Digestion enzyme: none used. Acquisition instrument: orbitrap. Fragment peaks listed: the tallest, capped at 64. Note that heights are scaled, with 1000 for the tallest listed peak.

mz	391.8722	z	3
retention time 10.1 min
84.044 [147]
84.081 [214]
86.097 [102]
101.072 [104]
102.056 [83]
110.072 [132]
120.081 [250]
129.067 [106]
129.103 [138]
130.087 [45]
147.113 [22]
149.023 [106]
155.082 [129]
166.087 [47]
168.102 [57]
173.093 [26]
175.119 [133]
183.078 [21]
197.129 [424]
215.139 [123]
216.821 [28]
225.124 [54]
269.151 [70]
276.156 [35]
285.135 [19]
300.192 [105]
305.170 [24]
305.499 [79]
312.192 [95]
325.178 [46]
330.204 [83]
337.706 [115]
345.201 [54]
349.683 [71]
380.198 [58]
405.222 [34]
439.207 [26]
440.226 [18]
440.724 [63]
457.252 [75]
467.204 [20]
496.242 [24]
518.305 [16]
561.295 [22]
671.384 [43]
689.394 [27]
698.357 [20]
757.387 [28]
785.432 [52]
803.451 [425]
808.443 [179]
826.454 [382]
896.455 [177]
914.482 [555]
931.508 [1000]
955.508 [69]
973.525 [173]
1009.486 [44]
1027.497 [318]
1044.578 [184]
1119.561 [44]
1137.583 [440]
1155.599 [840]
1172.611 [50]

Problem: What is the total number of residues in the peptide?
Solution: Residues: 9.

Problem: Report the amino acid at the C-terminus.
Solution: Lysine (K).

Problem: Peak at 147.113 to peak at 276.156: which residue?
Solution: The spacing comes out at 129.043. That corresponds to glutamate (E), residue mass 129.043.

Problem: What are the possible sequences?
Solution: EAFHERKEK - secure, 99%

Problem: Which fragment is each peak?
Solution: 147.113 [y1]; 276.156 [y2]; 689.394 [y5]; 345.201 [y5++]; 826.454 [y6]; 973.525 [y7]; 325.178 [y7+++]; 1027.497 [b8]; 129.103 [y1-H2O]; 130.087 [y1-NH3]; 671.384 [y5-H2O]; 808.443 [y6-H2O]; 405.222 [y6-NH3++]; 955.508 [y7-H2O]; 183.078 [b2-H2O]; 467.204 [b4-H2O]; 440.724 [b7-H2O++]; 1009.486 [b8-H2O]; 102.056 [a1]; 173.093 [a2]; 84.044 [imm. E-H2O]; 84.081 [imm. K-NH3]; 110.072 [imm. H]; 120.081 [imm. F]